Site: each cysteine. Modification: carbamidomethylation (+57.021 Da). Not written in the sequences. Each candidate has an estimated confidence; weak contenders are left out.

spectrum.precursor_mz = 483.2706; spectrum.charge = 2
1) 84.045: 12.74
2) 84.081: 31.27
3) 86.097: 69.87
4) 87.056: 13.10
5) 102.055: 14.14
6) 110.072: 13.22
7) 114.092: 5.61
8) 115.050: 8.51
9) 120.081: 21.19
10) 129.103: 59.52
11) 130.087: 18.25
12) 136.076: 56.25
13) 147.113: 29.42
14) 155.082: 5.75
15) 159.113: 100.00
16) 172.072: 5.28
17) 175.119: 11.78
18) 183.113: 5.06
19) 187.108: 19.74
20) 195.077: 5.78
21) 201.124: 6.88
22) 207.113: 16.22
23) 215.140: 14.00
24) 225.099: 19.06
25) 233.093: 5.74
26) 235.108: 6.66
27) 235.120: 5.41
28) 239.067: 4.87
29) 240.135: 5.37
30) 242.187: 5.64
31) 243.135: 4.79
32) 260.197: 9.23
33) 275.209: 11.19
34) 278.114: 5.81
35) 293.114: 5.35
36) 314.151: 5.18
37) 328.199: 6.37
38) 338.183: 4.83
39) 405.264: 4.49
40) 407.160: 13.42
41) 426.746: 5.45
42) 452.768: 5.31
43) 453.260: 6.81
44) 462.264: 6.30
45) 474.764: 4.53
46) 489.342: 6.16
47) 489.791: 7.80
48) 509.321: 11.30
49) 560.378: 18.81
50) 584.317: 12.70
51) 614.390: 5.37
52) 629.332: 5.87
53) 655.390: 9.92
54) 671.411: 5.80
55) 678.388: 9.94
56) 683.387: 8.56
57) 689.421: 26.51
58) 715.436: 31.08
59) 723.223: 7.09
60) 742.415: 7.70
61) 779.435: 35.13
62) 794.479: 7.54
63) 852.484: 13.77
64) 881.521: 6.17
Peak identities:
159.113  a2
86.097  imm L/I
129.103  y1-H2O
779.435  y7
84.081  imm K-NH3
715.436  y7-CH4SO
147.113  y1
187.108  b2
130.087  y1-NH3
407.160  int TSM[Oxidation]A
678.388  y6
260.197  y2
242.187  y2-H2O
614.390  y6-CH4SO
Interpretation: SVTSM[Oxidation]AILK
Estimated probability: 99%
Theoretical neutral mass: 964.5263 Da | Mass error: +0.3 ppm | Explained intensity: 47% | Cleavages seen: 4 of 8 | Measured neutral mass: 964.527 Da | Residues the ladder does not order: S1-V2, S4-I7

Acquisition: Derived from Borreliella burgdorferi. Proteome resource for common Borrelia burgdorferi isolates, built from total proteome, secretome and membrane proteome datasets of laboratory and infective isolates grown under different conditions. These runs cover B31 in stationary phase, surface-biotinylated membrane proteome of B31-5A4, and a high pH fractionated total proteome of B31-5A4. Recorded for this sample: run type: fraction series; strain: B31-5A4; extract: total proteome, high pH reversed-phase fractionation; fraction: fraction 11.